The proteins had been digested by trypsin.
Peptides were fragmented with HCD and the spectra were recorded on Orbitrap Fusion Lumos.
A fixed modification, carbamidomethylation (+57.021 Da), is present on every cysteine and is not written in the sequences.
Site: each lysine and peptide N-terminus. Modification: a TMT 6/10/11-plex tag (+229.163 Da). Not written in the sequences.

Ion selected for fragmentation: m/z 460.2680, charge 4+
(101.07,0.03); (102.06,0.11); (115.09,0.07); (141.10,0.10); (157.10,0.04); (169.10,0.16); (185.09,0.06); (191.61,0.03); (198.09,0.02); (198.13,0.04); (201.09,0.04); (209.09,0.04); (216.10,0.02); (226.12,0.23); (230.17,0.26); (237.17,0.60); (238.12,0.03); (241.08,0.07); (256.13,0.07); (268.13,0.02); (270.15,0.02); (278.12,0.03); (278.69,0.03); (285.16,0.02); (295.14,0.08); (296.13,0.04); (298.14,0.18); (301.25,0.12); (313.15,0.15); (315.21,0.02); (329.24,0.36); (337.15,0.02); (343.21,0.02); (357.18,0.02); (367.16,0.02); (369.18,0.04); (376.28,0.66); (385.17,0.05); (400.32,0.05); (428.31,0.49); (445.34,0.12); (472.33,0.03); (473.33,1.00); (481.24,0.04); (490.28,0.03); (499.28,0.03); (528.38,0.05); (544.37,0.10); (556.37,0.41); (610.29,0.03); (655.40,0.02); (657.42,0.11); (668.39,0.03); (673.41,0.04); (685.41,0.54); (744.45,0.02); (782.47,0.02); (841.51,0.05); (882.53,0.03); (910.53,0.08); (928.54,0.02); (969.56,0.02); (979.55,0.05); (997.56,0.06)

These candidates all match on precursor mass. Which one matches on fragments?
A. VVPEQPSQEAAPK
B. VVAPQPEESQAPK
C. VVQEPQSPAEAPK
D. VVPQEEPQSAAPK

C (VVQEPQSPAEAPK).

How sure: almost certain, 99%
Assignments: imm Q = 101.07, imm E = 102.06, internal PA-CO = 141.10, internal SP-CO = 157.10, internal PA = 169.10, internal SP = 185.09, internal QS-H2O = 198.09, internal PQ-CO = 198.13, internal AE = 201.09, internal QS = 216.10, internal PQ = 226.12, tag ion = 230.17, y2^2+ = 237.17, internal SPA-H2O = 238.12, internal SPA = 256.13, internal PQS-H2O = 295.14, internal PAE = 298.14, a1 = 301.25, internal PQS = 313.15, b1 = 329.24, internal VQE = 357.18, internal PAEA = 369.18, y1 = 376.28, internal SPAE = 385.17, a2 = 400.32, b2 = 428.31, y2 = 473.33, internal PQSPA = 481.24, a3 = 528.38, y3 = 544.37, b3 = 556.37, internal PQSPAE = 610.29, y4-H2O = 655.40, a4 = 657.42, b4-NH3 = 668.39, y4 = 673.41, b4 = 685.41, y5 = 744.45, b5 = 782.47, y6 = 841.51, a6 = 882.53, b6 = 910.53, y7 = 928.54, a7 = 969.56, b7-H2O = 979.55, b7 = 997.56